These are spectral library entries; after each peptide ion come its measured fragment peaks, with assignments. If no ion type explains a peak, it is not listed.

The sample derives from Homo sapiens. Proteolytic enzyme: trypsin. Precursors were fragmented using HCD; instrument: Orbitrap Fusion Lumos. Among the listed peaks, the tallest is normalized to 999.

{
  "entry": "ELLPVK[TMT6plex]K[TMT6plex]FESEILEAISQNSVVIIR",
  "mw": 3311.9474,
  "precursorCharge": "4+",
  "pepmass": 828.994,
  "x": [1128.669, 1093.148, 1057.629, 1015.590, 998.564, 993.109, 936.567, 928.559, 911.533, 880.025, 871.020, 815.504, 800.499, 783.476, 771.988, 686.457, 599.425, 500.357, 401.288, 400.749, 288.204, 243.134, 230.171, 215.139, 175.119],
  "h": [145, 460, 537, 852, 211, 329, 514, 297, 127, 999, 181, 345, 572, 93, 123, 315, 194, 290, 153, 93, 119, 239, 129, 228, 211],
  "label": ["y10", "b15^2+", "b14^2+", "y9", "y9-NH3", "b13^2+", "b12^2+", "y8", "y8-NH3", "b11^2+", "b11-H2O^2+", "b10^2+", "y7", "y7-NH3", "b9^2+", "y6", "y5", "y4", "y3", "y7^2+", "y2", "b2", "tag ion", "a2", "y1"]
}
How sure: 99%